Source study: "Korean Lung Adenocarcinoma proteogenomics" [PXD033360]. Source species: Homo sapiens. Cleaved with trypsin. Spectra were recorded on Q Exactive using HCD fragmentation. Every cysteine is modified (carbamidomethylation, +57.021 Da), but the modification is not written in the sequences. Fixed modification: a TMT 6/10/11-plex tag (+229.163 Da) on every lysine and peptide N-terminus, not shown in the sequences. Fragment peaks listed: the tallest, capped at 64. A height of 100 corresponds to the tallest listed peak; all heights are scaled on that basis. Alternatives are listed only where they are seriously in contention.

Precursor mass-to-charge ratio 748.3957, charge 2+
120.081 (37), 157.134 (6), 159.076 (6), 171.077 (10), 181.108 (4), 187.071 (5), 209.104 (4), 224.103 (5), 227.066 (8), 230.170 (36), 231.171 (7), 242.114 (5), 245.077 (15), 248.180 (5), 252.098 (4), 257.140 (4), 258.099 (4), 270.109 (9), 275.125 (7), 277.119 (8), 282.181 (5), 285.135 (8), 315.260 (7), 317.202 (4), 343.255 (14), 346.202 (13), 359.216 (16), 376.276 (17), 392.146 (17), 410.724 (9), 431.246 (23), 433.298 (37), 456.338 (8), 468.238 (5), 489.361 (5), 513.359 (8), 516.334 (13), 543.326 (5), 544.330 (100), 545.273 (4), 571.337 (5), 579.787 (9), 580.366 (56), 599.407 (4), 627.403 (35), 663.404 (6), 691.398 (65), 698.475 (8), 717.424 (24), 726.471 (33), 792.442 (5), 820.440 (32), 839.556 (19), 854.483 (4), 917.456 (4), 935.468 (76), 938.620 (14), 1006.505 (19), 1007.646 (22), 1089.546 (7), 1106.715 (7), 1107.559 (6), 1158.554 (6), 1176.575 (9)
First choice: SNLFEDATSALV
Estimated probability: 99%
PTMs: only the fixed ones; Chemical formula: C63[13C]4H107N14[15N]O23; Error: -0.0 ppm; Matched intensity: 52%; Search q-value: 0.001; Termini: one end was not made by the enzyme; Residues the ladder does not order: S9-A10, L11-V12
Peak annotations:
| m/z | ion |
|---|---|
| 120.081 | imm(F) |
| 159.076 | SA internal |
| 187.071 | DA internal |
| 227.066 | ED-H2O internal |
| 230.170 | cleaved tag |
| 231.171 | y2+ |
| 245.077 | ED internal |
| 277.119 | FE internal |
| 317.202 | b1+ |
| 392.146 | FED internal |
| 431.246 | b2+ |
| 516.334 | a3+ |
| 544.330 | b3+ |
| 663.404 | a4+ |
| 691.398 | b4+ |
| 792.442 | a5+ |
| 820.440 | b5+ |
| 917.456 | b6-H2O+ |
| 935.468 | b6+ |
| 1006.505 | b7+ |
| 1089.546 | b8-H2O+ |
| 1107.559 | b8+ |
| 1176.575 | b9-H2O+ |